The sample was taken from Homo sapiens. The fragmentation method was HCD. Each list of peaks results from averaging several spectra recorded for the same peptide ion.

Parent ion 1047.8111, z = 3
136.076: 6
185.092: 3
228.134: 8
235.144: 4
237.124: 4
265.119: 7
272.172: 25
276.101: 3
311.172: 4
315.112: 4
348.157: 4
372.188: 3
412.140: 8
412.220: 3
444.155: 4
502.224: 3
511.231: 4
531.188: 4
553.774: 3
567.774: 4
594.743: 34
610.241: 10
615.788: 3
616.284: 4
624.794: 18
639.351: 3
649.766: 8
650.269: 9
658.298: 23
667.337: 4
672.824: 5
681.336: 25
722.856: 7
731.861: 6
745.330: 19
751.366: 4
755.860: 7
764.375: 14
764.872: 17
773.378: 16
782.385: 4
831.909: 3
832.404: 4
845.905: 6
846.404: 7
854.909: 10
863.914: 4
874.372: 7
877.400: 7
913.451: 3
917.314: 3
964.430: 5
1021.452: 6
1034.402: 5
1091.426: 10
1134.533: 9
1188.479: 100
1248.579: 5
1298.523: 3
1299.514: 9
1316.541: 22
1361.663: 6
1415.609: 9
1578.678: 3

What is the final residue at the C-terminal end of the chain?
R, that is, arginine.

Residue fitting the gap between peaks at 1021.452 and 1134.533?
Subtraction gives 113.081, which matches the residue mass of leucine or isoleucine (L/I) (113.084).

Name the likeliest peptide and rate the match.
NC[+57.0215]HPTPGLSGINLTTYVQPGC[+57.0215]ESPC[+57.0215]EPR
Estimated confidence: near certain, 99%

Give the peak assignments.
[(136.08, "imm Y"), (185.09, "internal SP"), (228.13, "internal IN"), (237.12, "internal TY-CO"), (265.12, "internal TY"), (272.17, "y_2"), (315.11, "internal PGC[+57.0215]"), (372.19, "internal SGIN"), (412.14, "b_3"), (412.22, "internal PGLSG"), (444.16, "internal PGC[+57.0215]E"), (502.22, "b_10-H2O++"), (511.23, "b_10++"), (531.19, "internal PGC[+57.0215]ES"), (567.77, "b_11++"), (594.74, "y_10++"), (610.24, "b_5"), (615.79, "b_12-H2O++"), (616.28, "b_12-NH3++"), (624.79, "b_12++"), (649.77, "y_11-H2O++"), (650.27, "y_11-H2O++ isotope"), (658.30, "y_5"), (672.82, "b_13-NH3++"), (681.34, "b_13++"), (722.86, "b_14-H2O++"), (731.86, "b_14++"), (745.33, "y_6"), (773.38, "b_15-H2O++"), (782.39, "b_15++"), (854.91, "b_16-H2O++"), (863.91, "b_16++"), (874.37, "y_7"), (877.40, "b_8"), (913.45, "b_17++"), (964.43, "b_9"), (1021.45, "b_10"), (1034.40, "y_8"), (1091.43, "y_9"), (1134.53, "b_11"), (1188.48, "y_10"), (1248.58, "b_12"), (1298.52, "y_11-H2O"), (1299.51, "y_11-NH3"), (1316.54, "y_11"), (1361.66, "b_13"), (1415.61, "y_12"), (1578.68, "y_13")]

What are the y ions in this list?
y2, y5, y6, y7, y8, y9, y10, y11, y12 and y13.

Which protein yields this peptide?
Keratin-associated protein 3-1 (KRTAP3-1, Q9BYR8), residues 70 to 97.

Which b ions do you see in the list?
b3, b5, b8, b9, b10, b11, b12, b13, b14, b15, b16 and b17.